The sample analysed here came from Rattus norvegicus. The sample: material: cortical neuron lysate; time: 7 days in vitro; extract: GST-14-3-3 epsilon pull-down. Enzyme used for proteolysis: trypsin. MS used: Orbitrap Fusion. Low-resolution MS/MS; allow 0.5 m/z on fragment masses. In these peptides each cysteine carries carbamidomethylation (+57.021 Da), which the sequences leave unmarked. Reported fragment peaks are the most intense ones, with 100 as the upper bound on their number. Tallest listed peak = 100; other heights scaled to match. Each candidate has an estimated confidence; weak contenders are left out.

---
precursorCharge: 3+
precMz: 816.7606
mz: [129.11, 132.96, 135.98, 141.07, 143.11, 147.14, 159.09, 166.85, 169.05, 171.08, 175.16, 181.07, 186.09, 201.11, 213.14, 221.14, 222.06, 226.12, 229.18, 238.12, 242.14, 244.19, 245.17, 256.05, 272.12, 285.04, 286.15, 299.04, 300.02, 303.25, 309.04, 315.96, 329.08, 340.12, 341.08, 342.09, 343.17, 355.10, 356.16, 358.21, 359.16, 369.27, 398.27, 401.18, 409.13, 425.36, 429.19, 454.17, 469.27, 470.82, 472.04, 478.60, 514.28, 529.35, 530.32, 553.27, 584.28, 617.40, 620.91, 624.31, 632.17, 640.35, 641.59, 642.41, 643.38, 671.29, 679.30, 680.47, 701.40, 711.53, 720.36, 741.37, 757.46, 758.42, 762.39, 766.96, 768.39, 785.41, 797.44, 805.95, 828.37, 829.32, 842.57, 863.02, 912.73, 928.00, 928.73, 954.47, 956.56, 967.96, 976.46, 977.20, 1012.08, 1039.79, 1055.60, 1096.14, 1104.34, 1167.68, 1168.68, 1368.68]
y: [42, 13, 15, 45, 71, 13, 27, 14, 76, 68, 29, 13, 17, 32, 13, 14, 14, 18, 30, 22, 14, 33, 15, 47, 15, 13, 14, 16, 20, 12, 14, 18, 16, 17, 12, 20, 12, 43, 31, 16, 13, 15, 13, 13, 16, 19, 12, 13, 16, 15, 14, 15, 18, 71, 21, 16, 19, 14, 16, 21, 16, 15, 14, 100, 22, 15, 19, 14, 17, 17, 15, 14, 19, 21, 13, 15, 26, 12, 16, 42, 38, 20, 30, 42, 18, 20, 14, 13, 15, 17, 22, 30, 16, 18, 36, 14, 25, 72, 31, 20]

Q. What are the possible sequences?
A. GIAPASPMLGNASNPNKADIPERK (0.99)

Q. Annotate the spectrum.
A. 642.41 y5, 1167.68 y10, 529.35 y4, 143.11 a2, 171.08 b2, 129.11 y1-H2O, 805.95 y15²⁺, 828.37 y7, 1055.60 y20²⁺, 1168.68 y10 iso1, 768.39 b23³⁺ or y14-H2O²⁺, 1104.34 y21²⁺, 643.38 y5 iso1, 976.46 y18²⁺, 530.32 y4 iso1, 1368.68 y12, 829.32 y7 iso1, 928.00 y17²⁺, 757.46 y6, 584.28 b13²⁺ or y10²⁺, 469.27 a6, 720.36 y13²⁺, 956.56 y8, 242.14 b3, 147.14 y1, 303.25 y2

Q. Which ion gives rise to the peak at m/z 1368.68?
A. What appears at m/z 1368.68 is y12, namely the last 12 residues (SNPNKADIPERK), charge 1+.